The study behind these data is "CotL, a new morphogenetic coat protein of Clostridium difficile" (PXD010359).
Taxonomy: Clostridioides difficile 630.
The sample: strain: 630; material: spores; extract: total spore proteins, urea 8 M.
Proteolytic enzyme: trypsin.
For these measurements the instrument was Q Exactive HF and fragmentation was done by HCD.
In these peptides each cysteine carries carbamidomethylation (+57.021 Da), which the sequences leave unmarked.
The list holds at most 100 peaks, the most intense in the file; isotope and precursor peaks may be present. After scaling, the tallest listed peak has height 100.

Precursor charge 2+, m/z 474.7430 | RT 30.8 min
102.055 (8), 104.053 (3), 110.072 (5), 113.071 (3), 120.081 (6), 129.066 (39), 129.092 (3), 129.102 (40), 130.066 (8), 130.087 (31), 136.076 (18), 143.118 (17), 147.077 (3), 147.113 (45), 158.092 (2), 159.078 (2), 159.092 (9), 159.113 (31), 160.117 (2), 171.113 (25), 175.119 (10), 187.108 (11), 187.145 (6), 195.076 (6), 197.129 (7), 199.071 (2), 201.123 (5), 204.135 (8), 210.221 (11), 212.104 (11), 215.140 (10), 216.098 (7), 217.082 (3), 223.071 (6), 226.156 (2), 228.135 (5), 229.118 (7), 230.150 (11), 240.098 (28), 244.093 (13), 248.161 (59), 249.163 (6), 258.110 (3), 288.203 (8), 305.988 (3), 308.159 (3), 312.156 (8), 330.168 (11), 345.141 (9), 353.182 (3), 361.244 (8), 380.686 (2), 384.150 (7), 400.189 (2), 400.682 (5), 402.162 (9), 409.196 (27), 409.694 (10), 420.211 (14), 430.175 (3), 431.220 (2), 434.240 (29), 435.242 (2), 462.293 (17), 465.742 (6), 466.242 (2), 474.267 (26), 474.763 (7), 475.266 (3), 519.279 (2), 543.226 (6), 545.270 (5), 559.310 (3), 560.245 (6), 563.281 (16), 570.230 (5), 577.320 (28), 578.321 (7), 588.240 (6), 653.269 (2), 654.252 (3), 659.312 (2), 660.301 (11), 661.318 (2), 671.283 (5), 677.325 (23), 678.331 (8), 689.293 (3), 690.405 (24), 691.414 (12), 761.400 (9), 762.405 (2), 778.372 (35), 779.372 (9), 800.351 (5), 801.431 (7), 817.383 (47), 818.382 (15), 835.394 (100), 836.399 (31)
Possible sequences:
#1 LGTNEWTK | 0.99
Molecular formula: C42H65N11O14; Mass error: +0.2 ppm; Explained intensity: 56%; Organism: Clostridioides difficile; Precursor neutral mass: 947.471 Da
Peak labels:
| m/z | ion |
|---|---|
| 835.394 | y7 |
| 248.161 | y2 |
| 817.383 | y7-H2O |
| 147.113 | y1 |
| 129.102 | y1-H2O |
| 778.372 | y6 |
| 836.399 | y7 M+1 |
| 130.087 | y1-NH3 |
| 434.240 | y3 |
| 409.196 | y7-H2O^2+ |
| 171.113 | b2 |
| 677.325 | y5 |
| 143.118 | a2 |
| 563.281 | y4 |
| 818.382 | y7-H2O M+1 |
| 244.093 | int NE |
| 660.301 | y5-NH3 |
| 230.150 | y2-H2O |
| 409.694 | y7-H2O^2+ M+1 |
| 402.162 | int GTNE |
| 779.372 | y6 M+1 |
| 159.092 | imm(W) |
| 345.141 | int TNE |
| 102.055 | imm(E) |
| 678.331 | y5 M+1 |
| 216.098 | int TN |
| 465.742 | prec-H2O^2+ |
| 249.163 | y2 M+1 |
| 545.270 | y4-H2O |
| 430.175 | int NEW |
| 466.242 | prec-H2O^2+ M+1 |
| 159.078 | int GT |
| 659.312 | y5-H2O |
| 435.242 | y3 M+1 |
| 380.686 | y6-H2O^2+ |